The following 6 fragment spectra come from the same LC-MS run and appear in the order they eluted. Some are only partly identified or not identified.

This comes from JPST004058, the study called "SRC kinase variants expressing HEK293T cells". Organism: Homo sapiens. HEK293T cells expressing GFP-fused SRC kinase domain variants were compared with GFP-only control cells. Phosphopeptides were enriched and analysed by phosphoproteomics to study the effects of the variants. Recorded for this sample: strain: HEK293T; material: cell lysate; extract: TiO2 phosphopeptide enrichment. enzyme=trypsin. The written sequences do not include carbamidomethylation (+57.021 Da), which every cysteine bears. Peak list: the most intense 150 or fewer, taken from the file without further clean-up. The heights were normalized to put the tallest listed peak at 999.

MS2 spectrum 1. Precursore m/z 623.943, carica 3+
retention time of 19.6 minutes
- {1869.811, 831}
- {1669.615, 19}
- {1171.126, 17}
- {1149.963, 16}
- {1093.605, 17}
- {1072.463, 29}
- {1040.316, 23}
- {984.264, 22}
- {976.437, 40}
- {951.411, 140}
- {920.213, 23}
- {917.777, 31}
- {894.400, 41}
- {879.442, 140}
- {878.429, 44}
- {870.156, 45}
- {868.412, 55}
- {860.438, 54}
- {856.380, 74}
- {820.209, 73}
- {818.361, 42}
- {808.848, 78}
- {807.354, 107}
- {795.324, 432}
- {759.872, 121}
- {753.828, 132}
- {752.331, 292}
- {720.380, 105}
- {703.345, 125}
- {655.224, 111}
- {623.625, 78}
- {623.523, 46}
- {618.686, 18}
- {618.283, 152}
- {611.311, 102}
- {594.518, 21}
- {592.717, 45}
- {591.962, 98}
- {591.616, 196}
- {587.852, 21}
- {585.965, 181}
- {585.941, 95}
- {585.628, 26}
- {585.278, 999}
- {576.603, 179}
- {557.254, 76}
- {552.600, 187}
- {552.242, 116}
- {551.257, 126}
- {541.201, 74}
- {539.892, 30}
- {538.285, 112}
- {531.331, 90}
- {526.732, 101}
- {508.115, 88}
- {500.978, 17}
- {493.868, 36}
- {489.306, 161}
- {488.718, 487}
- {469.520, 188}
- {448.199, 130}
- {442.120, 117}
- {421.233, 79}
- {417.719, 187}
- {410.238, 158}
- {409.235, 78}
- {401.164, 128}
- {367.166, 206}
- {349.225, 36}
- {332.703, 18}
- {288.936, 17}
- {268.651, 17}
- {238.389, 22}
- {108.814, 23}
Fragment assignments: 409.235 [y3]; 538.285 [y4]; 818.361 [y6]; 976.437 [y8]; 488.718 [y8(2+)]; 752.331 [y13(2+)]; 367.166 [b3]; 551.257 [b5]; 795.324 [b7]; 894.400 [b8]; 951.411 [b9]; 526.732 [b10(2+)]; 720.380 [y6-98]; 401.164 [y6-17(2+)]; 611.311 [y11-98(2+)]; 703.345 [y13-98(2+)]; 807.354 [y14-18(2+)]; 1869.811 [precursor]
Peptide matches:
- THQPSDEVGTS[+79.9663]IEHPR, 0.90
Mods: phosphorylation on S11
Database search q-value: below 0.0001
Protein match: Ribonucleases P/MRP protein subunit POP1 (POP1, Q99575)
Species: Homo sapiens

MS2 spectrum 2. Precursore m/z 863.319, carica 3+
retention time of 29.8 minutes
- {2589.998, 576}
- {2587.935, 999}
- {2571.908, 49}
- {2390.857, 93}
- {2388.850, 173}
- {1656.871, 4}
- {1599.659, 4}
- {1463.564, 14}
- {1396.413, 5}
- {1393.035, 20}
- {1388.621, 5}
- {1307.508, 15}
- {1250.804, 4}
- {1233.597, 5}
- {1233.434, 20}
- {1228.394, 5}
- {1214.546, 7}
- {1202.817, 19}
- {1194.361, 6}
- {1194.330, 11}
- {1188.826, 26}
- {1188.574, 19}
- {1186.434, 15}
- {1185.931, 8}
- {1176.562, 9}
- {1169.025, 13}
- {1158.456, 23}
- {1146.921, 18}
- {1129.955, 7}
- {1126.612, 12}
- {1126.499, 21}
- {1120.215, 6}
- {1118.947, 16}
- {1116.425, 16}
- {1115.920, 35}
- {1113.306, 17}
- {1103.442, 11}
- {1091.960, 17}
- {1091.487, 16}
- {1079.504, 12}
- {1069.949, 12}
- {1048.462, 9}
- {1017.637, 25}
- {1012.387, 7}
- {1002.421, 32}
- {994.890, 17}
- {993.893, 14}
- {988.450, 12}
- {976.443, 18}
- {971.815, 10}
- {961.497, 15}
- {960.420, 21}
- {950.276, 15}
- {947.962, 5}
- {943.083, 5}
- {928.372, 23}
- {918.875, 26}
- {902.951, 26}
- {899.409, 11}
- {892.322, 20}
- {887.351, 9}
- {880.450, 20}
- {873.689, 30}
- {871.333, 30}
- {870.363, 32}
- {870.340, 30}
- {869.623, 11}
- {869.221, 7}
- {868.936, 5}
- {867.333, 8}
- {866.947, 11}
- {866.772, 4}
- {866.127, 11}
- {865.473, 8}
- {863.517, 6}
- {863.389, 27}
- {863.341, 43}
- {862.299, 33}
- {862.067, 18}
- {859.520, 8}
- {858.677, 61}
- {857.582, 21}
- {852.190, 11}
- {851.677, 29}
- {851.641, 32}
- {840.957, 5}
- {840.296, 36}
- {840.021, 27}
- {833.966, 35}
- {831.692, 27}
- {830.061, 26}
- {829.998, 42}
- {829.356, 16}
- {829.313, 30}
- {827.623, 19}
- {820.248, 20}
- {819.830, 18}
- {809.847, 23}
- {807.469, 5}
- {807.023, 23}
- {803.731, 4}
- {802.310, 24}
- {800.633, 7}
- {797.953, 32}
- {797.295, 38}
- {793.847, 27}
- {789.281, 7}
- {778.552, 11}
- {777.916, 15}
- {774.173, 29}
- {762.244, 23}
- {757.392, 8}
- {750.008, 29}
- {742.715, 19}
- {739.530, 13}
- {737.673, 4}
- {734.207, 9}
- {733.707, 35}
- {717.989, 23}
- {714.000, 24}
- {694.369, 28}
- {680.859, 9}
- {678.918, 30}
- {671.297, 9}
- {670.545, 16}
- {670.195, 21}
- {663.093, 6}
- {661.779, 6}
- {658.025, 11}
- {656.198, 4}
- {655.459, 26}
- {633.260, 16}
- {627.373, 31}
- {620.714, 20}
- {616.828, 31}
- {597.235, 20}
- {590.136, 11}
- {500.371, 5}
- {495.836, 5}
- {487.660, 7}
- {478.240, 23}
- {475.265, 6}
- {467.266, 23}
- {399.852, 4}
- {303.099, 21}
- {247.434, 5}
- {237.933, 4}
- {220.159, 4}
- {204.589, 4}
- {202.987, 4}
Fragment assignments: 880.450 [y7]; 819.830 [y12(2+)]; 870.363 [y13(2+)]; 2388.850 [y17]; 950.276 [b7]; 918.875 [y14-18(2+)]; 1185.931 [y17-18(2+)]; 1186.434 [y17-17(2+)]; 2587.935 [precursor]
Peptide matches:
- AQCY[+79.9663]MDTEQY[+79.9663]EEAVRDYEK, 0.40
- AQCY[+79.9663]MDTEQYEEAVRDY[+79.9663]EK, 0.20
Too few site-determining ions to place the modification firmly.

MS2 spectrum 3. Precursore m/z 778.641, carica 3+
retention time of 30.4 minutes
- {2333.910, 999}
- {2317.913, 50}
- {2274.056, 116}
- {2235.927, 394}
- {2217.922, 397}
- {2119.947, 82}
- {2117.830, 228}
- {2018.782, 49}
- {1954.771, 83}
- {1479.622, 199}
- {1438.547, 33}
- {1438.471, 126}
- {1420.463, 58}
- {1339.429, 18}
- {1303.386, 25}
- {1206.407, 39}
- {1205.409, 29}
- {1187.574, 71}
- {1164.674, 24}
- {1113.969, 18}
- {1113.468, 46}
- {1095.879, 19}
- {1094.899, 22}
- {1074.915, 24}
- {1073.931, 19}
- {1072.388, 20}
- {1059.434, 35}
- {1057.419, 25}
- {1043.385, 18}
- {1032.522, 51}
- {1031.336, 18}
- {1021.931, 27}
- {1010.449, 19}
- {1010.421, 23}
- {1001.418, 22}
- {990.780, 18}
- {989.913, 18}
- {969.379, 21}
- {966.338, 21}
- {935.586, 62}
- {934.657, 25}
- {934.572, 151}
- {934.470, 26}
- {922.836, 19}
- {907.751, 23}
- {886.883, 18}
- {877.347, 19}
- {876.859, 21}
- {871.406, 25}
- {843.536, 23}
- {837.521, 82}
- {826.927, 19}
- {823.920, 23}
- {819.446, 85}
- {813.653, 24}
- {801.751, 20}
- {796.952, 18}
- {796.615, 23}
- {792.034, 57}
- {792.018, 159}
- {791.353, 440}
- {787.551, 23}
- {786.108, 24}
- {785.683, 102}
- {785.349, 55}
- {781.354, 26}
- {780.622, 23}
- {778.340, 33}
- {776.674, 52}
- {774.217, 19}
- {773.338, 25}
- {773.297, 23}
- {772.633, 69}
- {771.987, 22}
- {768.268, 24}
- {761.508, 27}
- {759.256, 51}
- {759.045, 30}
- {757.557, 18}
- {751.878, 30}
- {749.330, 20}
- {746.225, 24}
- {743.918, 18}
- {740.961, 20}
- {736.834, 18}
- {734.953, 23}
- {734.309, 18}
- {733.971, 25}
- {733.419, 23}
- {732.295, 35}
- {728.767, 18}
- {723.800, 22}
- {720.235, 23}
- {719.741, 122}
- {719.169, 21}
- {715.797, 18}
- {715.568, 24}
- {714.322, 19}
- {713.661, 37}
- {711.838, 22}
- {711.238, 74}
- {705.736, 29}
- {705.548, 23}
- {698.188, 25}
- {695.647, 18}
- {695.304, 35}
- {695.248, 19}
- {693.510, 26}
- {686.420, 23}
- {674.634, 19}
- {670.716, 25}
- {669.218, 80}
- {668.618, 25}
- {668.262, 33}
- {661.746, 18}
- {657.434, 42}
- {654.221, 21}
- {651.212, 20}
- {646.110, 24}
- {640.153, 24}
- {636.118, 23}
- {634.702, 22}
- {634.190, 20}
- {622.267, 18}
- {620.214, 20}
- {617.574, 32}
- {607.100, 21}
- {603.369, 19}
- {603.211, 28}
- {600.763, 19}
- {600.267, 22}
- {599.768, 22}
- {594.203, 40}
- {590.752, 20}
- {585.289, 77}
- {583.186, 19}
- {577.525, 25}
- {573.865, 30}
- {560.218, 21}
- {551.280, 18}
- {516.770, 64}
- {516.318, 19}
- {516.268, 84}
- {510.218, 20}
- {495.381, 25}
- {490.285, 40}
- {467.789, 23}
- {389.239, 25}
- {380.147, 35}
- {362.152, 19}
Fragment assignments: 389.239 [y3]; 490.285 [y4]; 603.369 [y5]; 819.446 [y7]; 934.470 [y8]; 516.268 [y9(2+)]; 599.768 [y10(2+)]; 876.859 [y15(2+)]; 1954.771 [y17]; 2117.830 [y18]; 380.147 [b3]; 1303.386 [b11]; 801.751 [b14(2+)]; 590.752 [y10-18(2+)]; 1187.574 [y11-98]; 969.379 [y17-17(2+)]; 1010.421 [y18-98(2+)]; 1031.336 [b9-18]; 1205.409 [b11-98]; 603.211 [b11-98(2+)]; 772.633 [precursor-18(3+)]; 2333.910 [precursor]; 516.770 [y9(2+)+i]; 600.267 [y10(2+)+i]; 600.763 [y10(2+)+2i]; 1206.407 [b11-98+i]
Peptide matches:
- DTYSDRS[+79.9663]GSSS[+79.9663]PDSEITELK, 0.30
- DTYSDRSGS[+79.9663]SS[+79.9663]PDSEITELK, 0.30
- DTYS[+79.9663]DRSGSSS[+79.9663]PDSEITELK, 0.10
- DTYSDRSGS[+79.9663]S[+79.9663]SPDSEITELK, 0.05
Too few site-determining ions to place the modification firmly.

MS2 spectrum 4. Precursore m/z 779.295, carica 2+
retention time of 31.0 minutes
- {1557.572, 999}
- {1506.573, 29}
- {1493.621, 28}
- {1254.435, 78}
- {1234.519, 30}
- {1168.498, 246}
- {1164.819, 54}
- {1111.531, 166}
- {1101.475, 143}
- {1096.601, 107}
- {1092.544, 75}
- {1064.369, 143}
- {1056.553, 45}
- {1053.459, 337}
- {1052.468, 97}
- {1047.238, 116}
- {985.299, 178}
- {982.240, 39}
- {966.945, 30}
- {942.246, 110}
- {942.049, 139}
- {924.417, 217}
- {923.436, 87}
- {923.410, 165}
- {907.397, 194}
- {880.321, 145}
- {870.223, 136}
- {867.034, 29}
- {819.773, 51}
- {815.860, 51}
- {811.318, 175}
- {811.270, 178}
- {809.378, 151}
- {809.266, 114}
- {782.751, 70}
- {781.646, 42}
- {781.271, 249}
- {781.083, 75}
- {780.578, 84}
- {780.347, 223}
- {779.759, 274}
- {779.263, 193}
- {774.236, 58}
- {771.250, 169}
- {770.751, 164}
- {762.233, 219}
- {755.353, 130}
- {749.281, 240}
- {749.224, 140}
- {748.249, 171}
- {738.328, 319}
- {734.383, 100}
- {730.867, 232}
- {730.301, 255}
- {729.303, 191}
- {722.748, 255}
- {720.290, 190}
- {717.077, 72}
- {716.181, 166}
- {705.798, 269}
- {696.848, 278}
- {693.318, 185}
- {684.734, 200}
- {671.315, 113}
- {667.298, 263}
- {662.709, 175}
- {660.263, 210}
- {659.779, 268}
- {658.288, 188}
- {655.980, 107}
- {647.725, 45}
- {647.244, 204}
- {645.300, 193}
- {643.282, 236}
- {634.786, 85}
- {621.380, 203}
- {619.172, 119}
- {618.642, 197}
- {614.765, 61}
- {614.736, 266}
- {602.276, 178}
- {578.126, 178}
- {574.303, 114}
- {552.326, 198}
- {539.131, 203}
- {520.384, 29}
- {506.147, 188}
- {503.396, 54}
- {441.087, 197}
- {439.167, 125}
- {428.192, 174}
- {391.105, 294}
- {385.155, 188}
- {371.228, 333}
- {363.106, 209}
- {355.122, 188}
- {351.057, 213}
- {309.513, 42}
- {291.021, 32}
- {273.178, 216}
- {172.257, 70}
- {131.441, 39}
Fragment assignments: 667.298 [y5]; 738.328 [y6]; 809.378 [y7]; 923.410 [y8]; 1052.468 [y9]; 391.105 [b2]; 749.224 [b5]; 363.106 [a2]; 730.301 [precursor-98(2+)]
Peptide matches:
- Y[+79.9663]FDENAAEDFEK, 0.90
Mods: phosphorylation on Y1
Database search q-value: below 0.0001
Protein match: Ubiquitin carboxyl-terminal hydrolase 15 (USP15, Q9Y4E8)
Species: Homo sapiens

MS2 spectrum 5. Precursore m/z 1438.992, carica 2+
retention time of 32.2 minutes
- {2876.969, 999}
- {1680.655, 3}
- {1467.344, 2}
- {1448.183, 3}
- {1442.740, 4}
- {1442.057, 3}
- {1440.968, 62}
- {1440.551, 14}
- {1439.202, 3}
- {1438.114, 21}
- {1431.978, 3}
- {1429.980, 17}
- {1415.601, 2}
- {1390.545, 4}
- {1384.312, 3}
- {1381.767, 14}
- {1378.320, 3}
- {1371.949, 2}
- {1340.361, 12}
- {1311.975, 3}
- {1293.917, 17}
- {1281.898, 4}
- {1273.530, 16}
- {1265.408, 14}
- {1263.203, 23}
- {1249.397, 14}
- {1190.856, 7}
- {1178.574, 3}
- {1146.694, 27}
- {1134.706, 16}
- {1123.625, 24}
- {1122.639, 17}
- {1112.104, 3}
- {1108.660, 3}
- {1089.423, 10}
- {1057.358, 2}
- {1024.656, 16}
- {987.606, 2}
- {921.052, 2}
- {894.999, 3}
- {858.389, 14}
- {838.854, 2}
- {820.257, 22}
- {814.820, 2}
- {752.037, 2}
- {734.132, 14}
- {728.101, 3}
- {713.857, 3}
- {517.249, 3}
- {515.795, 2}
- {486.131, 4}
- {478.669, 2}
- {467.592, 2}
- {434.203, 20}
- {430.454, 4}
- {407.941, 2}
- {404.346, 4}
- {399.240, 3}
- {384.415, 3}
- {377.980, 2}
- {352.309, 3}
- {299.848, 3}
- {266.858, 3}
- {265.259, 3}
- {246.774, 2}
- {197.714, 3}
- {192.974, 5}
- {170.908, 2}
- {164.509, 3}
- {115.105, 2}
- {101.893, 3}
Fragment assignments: 434.203 [y4]; 858.389 [y8]; 820.257 [b9]; 1429.980 [precursor-18(2+)]; 2876.969 [precursor]
Peptide matches:
- GAYGGGY[+79.9663]GGY[+79.9663]DDYNGYNDGYGFGSDR, 0.10
- GAYGGGY[+79.9663]GGYDDYNGY[+79.9663]NDGYGFGSDR, 0.10
- GAYGGGY[+79.9663]GGYDDY[+79.9663]NGYNDGYGFGSDR, 0.10
- GAY[+79.9663]GGGYGGY[+79.9663]DDYNGYNDGYGFGSDR, 0.05
Too few site-determining ions to place the modification firmly.

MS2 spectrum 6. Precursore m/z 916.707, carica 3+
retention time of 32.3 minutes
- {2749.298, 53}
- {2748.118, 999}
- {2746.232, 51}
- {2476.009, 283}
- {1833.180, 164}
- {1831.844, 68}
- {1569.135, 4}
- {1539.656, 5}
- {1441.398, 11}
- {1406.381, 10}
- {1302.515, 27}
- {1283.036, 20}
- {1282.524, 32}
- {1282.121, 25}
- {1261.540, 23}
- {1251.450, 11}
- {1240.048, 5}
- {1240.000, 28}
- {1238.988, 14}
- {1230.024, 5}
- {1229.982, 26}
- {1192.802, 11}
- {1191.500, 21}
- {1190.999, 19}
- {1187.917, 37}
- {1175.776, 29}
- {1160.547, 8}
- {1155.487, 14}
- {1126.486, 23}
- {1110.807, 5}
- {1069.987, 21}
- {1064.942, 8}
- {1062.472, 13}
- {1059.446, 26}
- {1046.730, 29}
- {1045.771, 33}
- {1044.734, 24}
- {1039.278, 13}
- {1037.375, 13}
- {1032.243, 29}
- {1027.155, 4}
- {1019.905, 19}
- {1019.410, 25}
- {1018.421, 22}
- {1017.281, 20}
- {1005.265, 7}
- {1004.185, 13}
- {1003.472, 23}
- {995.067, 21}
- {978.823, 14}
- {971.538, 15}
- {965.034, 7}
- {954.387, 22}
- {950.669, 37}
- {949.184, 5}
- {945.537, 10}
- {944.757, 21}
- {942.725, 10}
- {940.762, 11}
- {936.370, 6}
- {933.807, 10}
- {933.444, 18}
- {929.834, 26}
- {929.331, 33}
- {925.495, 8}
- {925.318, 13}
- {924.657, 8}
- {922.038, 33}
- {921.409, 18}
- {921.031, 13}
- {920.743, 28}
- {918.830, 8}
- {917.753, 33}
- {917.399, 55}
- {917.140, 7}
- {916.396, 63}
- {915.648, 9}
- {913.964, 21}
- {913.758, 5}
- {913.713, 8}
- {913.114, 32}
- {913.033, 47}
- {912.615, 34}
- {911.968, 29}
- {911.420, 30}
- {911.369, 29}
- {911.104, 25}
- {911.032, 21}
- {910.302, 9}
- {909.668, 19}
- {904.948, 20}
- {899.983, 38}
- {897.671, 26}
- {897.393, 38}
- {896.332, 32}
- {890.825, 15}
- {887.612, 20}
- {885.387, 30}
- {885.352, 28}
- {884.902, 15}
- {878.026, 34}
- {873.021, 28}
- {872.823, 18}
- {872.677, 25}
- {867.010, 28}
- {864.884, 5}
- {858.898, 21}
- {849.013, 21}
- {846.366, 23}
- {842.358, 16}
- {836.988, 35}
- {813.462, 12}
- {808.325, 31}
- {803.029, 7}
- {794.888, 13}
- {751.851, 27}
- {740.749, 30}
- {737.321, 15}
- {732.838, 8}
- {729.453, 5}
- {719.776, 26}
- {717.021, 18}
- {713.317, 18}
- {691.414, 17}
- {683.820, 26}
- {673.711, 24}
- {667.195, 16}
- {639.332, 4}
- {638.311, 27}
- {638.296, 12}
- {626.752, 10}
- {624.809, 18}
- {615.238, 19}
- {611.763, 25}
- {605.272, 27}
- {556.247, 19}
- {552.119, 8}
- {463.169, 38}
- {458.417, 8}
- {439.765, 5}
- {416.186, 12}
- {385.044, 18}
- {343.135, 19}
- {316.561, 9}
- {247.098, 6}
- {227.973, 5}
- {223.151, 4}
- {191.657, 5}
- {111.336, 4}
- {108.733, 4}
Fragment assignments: 808.325 [y6]; 921.409 [y7]; 1018.421 [y15(2+)]; 2476.009 [y19]; 713.317 [b7]; 842.358 [b8]; 1282.524 [b11]; 1059.446 [y16-17(2+)]; 1229.982 [y19-17(2+)]; 911.032 [precursor-17(3+)]; 2748.118 [precursor]; 911.369 [precursor-17(3+)+i]
Peptide matches:
- NASPEDVEYYNCQQELT[+79.9663]DDLHK, 0.90
Mods: phosphorylation on T17
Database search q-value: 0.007
Protein match: Chromodomain-helicase-DNA-binding protein 1 (CHD1, O14646)
Species: Homo sapiens